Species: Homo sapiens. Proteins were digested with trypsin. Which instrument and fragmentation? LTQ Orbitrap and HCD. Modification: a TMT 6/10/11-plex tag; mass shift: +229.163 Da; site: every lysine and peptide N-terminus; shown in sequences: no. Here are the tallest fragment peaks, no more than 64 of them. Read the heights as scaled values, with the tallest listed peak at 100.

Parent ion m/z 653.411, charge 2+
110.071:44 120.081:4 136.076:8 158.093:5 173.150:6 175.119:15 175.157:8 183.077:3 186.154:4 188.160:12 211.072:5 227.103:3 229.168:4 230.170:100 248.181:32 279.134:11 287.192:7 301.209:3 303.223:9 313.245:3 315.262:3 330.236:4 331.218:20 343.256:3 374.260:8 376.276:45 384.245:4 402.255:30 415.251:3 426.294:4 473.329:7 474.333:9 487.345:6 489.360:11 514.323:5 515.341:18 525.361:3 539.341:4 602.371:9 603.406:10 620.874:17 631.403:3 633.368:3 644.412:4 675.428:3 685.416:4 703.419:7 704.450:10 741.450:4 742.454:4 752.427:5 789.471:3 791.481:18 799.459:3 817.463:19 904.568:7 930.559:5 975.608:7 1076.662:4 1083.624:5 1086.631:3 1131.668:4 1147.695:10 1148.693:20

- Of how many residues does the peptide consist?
  Number of residues: 8.

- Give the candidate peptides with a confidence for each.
  1. TAISTNIK	near certain, 99%

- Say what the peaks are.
  230.170 intact tag
303.223 a1
331.218 b1
374.260 a2
376.276 y1
384.245 b2-18
402.255 b2
487.345 a3
489.360 y2
515.341 b3
602.371 b4
603.406 y3
644.412 precursor-18^2
675.428 a5
703.419 b5
704.450 y4
789.471 a6
791.481 y5
799.459 b6-18
817.463 b6
904.568 y6
975.608 y7

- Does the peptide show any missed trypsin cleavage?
  No missed sites.

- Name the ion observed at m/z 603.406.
  mz=603.406; ion=y3; description=the last 3 residues (NIK), charge 1+